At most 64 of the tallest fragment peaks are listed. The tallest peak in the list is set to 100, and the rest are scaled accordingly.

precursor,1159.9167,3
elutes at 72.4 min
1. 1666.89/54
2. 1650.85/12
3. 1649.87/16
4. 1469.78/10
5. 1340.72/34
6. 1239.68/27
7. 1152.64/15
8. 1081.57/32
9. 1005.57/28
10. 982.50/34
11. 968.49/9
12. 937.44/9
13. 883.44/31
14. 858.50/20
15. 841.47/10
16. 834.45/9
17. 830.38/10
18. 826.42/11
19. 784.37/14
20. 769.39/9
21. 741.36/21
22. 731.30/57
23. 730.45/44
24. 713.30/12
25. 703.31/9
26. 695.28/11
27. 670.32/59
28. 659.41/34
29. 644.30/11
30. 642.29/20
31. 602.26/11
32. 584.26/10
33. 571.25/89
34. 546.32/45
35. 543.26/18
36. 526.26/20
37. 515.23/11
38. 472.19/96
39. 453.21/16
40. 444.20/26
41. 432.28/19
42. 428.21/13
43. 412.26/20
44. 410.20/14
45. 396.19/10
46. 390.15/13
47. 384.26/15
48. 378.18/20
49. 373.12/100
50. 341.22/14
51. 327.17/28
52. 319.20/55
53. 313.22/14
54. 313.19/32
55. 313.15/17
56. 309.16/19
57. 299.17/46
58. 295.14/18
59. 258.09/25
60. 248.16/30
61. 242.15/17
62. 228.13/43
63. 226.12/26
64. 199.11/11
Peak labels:
internal PC[Carbamidomethyl]D	373.12
internal PC[Carbamidomethyl]DV	472.19
internal PC[Carbamidomethyl]DVV	571.25
internal PC[Carbamidomethyl]DVVV	670.32
y_3+	319.20
y_15+	1666.89
internal ALN	299.17
y_5+	546.32
y_7+	730.45
b_3+	228.13
y_12+	1340.72
b_10+	982.50
y_6+	659.41
b_11+	1081.57
internal QAL	313.19
b_9+	883.44
y_2+	248.16
internal PTQ	327.17
y_9+	1005.57
y_11+	1239.68
internal PAG	226.12
y_8+	858.50
b_5+	412.26
internal PTQ-H2O	309.16
y_4+	432.28
internal GAI	242.15
internal PAGS	313.15
y_15-NH3+	1649.87
y_10+	1152.64
a_5+	384.26
b_4+	341.22
b_8+	784.37
a_4+	313.22
internal PTQT	428.21
y_8-NH3+	841.47
Proposed sequence: VGAIAPC[Carbamidomethyl]DVVVPAGSTGMEPTQTSFFQALNIATK, probability 99%
Precursor error: -1.1 ppm
Share of listed intensity explained: 73%
Backbone bonds with an ion: 19 of 33
From protein: 60S acidic ribosomal protein P0 (LMXM_27_1380, E8NHJ8)
Protein positions: 120-153
Observed mass: 3476.728 Da

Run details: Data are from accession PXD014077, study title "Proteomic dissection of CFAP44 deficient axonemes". Species: Leishmania mexicana MHOM/GT/2001/U1103. Recorded for this sample: strain: MHOM/GT/2001/U1103 Cas9 T7; material: flagellar skeletons (axonemes) of promastigotes; genotype: parental (Cas9 T7); extract: detergent- and salt-insoluble flagellar skeleton fraction. Proteins were subjected to digestion with trypsin. The instrument in this experiment was Q Exactive; ions were fragmented by HCD.